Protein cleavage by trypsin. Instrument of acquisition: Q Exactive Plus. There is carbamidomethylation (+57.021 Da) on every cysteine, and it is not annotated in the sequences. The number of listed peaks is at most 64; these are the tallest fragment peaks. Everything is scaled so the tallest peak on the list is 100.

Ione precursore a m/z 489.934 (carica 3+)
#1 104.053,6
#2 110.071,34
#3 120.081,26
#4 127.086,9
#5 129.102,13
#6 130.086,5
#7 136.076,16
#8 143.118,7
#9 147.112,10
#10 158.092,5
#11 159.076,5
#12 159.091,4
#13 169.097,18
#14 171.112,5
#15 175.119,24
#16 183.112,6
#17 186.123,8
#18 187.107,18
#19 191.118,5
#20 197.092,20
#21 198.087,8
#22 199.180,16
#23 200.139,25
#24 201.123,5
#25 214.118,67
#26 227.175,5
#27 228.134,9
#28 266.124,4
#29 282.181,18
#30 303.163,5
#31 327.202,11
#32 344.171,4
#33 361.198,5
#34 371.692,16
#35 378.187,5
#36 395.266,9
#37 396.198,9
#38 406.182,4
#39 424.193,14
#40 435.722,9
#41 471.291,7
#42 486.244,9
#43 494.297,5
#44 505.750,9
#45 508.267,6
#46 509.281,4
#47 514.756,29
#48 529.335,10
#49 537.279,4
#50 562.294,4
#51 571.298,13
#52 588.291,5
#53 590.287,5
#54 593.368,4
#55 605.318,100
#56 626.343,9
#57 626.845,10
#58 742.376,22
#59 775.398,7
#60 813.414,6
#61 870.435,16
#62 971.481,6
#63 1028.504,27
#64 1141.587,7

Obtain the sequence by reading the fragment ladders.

Precursor m/z 489.934 at 3+ works out to 1466.780 Da neutral mass.

y series from the C-terminal end, starting value H2O + H+ (19.018):
y1 175.119: +156.101 = R
y2 361.198: +186.079 = W
y3 508.267: +147.069 = F
y4 605.318: +97.051 = P
y5 742.376: +137.058 = H
y6 813.414: +71.038 = A
y7 870.435: +57.021 = G
y8 971.481: +101.046 = T
y9 1028.504: +57.023 = G
y10 1141.587: +113.083 = L/I
Beyond the last y ion, up to the whole peptide (MH+): 326.20 = a gap that this step does not resolve

Here is the b series, read from the N-terminus and starting from a proton (1.007):
b2 214.118: +213.111 = a gap (could be G + R, or N + V, in either order)
b3 327.202: +113.084 = L/I

What the steps support is [213.111 Da]LLGTGAHPFWR; they leave the rest open. L = Leu or Ile.

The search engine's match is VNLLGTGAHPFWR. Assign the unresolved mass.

VN accounts for the 213.111 gap (calc. 213.111).
Calculated mass 1466.778 Da; observed 1466.780 Da.

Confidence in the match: very high
Ion assignments:
* 110.07 = imm H
* 120.08 = imm F
* 143.12 = internal LG-CO
* 158.09 = y1-NH3
* 159.08 = internal GT
* 159.09 = imm W
* 171.11 = internal LG
* 175.12 = y1
* 186.12 = a2
* 197.09 = b2-NH3
* 199.18 = internal LL-CO
* 200.14 = internal NL-CO
* 214.12 = b2
* 227.18 = internal LL
* 228.13 = internal NL
* 266.12 = internal GAH
* 303.16 = y4²⁺
* 327.20 = b3
* 344.17 = y2-NH3
* 361.20 = y2
* 371.69 = y5²⁺
* 435.72 = y7²⁺
* 486.24 = y8²⁺
* 505.75 = y9-H2O²⁺
* 508.27 = y3
* 514.76 = y9²⁺
* 562.29 = y10-H2O²⁺
* 571.30 = y10²⁺
* 588.29 = y4-NH3
* 605.32 = y4
* 742.38 = y5
* 813.41 = y6
* 870.44 = y7
* 971.48 = y8
* 1028.50 = y9
* 1141.59 = y10